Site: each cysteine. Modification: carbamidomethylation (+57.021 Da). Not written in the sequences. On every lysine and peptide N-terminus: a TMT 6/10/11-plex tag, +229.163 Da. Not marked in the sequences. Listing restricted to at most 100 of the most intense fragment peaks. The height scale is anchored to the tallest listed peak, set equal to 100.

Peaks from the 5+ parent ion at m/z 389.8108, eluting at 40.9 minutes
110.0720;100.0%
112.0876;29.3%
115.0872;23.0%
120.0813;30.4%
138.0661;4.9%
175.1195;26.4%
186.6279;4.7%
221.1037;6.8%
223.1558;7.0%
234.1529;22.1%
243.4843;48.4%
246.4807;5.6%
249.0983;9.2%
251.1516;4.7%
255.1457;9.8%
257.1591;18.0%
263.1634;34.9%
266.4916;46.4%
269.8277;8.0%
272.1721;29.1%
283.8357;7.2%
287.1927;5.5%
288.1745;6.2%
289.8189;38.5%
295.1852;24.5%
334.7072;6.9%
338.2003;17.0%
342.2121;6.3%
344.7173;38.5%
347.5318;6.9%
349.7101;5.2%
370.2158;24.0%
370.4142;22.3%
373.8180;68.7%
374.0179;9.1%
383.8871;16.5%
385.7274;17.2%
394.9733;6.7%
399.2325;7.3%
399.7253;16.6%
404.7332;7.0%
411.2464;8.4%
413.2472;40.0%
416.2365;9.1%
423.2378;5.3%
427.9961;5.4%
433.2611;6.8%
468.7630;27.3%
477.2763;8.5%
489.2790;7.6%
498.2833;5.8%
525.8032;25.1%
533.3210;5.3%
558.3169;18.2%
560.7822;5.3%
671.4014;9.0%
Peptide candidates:
1) GERRS(ph)PQHLFRPR (99%)
Theoretical neutral mass: 1944.0159 Da; Error: +0.9 ppm; Cleavages seen: 10 of 12; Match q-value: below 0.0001; Source protein: Adenylate cyclase type 2 (Adcy2, Q80TL1); Location: 467-479; Protein's organism: Mus musculus; Measured neutral mass: 1944.018 Da
Marked peaks:
175.1195,y1 +R
272.1721,y2 +P
288.1745,y4²⁺ +FR
344.7173,y5²⁺ +L
413.2472,y6²⁺ +H
477.2763,y7²⁺ +Q
525.8032,y8²⁺ +P
287.1927,b1 +G
416.2365,b2 +E
243.4843,b4³⁺ +RR
560.7822,b7²⁺ +S(ph)PQ
255.1457,y2-NH3
411.2464,y3-NH3
558.3169,y4-NH3
671.4014,y5-NH3
404.7332,y6-NH3²⁺
468.7630,y7-NH3²⁺
399.2325,b5-H3PO4²⁺
370.2158,prec-H3PO4⁵⁺
223.1558,internal HL-CO
251.1516,internal HL
110.0720,immonium H
112.0876,immonium R-NH3
120.0813,immonium F
370.4142,prec-H3PO4⁵⁺ 13C

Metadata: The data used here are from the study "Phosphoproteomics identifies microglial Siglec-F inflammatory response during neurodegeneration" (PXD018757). The sample is from Mus musculus. The sample: method: TMT labelled, phosphopeptide enrichment, LC-MS/MS. The sample was digested using trypsin. Fragmentation was carried out by HCD.